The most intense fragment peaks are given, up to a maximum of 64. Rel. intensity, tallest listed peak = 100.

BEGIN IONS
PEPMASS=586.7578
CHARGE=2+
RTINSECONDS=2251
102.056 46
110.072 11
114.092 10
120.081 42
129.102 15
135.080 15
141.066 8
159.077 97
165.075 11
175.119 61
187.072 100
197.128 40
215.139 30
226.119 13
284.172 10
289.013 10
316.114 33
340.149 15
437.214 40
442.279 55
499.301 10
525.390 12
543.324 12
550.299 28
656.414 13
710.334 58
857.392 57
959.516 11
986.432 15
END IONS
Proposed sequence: DAEFC(cam)LFDR
ID confidence: confident, 99%
Modified residues: carbamidomethylation on C5; Formula: C51H73N13O17S; Monoisotopic mass: 1171.4968 Da; Protein match: 5'-3' exoribonuclease 1 (XRN1, Q8IZH2); Protein's organism: Homo sapiens
Fragment matches:
immonium E 102.056
immonium F 120.081
a2 159.077
y1 175.119
b2 187.072
b3 316.114
y3 437.214
y4 550.299
y5 710.334
y6 857.392
y7 986.432

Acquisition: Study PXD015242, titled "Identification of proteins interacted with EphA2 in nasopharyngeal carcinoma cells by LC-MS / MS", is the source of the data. Derived from Homo sapiens. Sample conditions: strain: 5-8F nasopharyngeal carcinoma cell line; material: cell lysate; health: nasopharyngeal carcinoma; extract: anti-EphA2 co-immunoprecipitate, SDS-PAGE in-gel tryptic digest. The protease used was trypsin. Tandem mass spectra were obtained on Q Exactive by means of HCD fragmentation.